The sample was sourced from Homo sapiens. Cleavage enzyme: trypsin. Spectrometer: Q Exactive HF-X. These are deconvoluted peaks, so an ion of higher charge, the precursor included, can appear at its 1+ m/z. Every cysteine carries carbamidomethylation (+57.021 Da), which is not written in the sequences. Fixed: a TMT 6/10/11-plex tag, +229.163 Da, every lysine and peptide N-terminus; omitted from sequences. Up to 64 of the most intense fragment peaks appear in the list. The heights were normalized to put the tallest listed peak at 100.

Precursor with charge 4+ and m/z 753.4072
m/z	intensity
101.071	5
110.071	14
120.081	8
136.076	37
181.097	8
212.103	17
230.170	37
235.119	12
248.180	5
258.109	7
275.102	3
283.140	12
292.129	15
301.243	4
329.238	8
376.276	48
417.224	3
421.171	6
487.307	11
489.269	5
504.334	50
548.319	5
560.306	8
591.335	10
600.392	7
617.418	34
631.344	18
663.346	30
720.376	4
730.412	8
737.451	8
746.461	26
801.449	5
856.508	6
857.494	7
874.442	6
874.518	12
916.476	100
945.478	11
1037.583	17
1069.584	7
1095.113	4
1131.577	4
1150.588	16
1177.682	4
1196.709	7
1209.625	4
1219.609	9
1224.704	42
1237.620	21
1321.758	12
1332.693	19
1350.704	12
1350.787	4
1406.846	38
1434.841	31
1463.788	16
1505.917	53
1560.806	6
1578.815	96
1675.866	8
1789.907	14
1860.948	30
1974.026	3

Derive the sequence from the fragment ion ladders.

Precursor m/z 753.4072, charge 4+, neutral mass 3009.600 Da.

The y ladder begins at 19.018 (water plus a proton) and is read from the C-terminus:
y1 376.276: +357.258 = K(+229.16)
y2 504.334: +128.058 = Q
y3 617.418: +113.084 = L/I
y4 746.461: +129.043 = E
y5 874.518: +128.057 = Q
y6 1037.583: +163.065 = Y
From the last y ion to the whole peptide (MH+): 1973.02 = an open gap

Start at 1.007 (a proton) and follow the b series from the N-terminus:
b? 489.269: +488.262 = a gap, perhaps C(+57.02) + V, or M + Q, after taking off the terminal +229.16
b? 560.306: +71.037 = A
b? 631.344: +71.038 = A
b? 730.412: +99.068 = V
b? 801.449: +71.037 = A
b? 916.476: +115.027 = D
b? 1150.588: +234.112 = a gap, perhaps A + Y, or F + S, or H + P
b? 1237.620: +87.032 = S
b? 1350.704: +113.084 = L/I
b? 1463.788: +113.084 = L/I
b? 1578.815: +115.027 = D
b? 1675.866: +97.051 = P
b? 1789.907: +114.041 = N
b? 1860.948: +71.041 = A
b? 1974.026: +113.078 = L/I

Putting the steps together: <gap 488.262>AAVAD<gap 234.112>SLLDPNALYQELQK. This is not a full sequence. Each L may be isoleucine.

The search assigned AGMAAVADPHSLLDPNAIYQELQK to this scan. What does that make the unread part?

488.262 = (tmt)-AGM (calculated 488.262)
234.112 = PH (calculated 234.112)
Calculated mass 3009.600 Da; observed 3009.600 Da.

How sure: near certain, 99%
Fragment assignments: 101.071 imm(Q), 110.071 imm(H), 136.076 imm(Y), 212.103 internal-PN, 230.170 tag ion, 235.119 internal-PH, 258.109 internal-QE, 283.140 internal-PNA, 292.129 internal-YQ, 376.276 y1, 421.171 internal-YQE, 487.307 y2-NH3, 489.269 b3, 504.334 y2, 548.319 internal-PHSLL, 560.306 b4, 600.392 y3-NH3, 617.418 y3, 631.344 b5, 663.346 internal-PHSLLD, 730.412 b6, 746.461 y4, 801.449 b7, 856.508 y5-H2O, 857.494 y5-NH3, 874.518 y5, 916.476 b8, 1037.583 y6, 1150.588 b10, 1209.625 a11, 1219.609 b11-H2O, 1237.620 b11, 1332.693 b12-H2O, 1350.704 b12, 1463.788 b13, 1560.806 b14-H2O, 1578.815 b14, 1675.866 b15, 1789.907 b16, 1860.948 b17, 1974.026 b18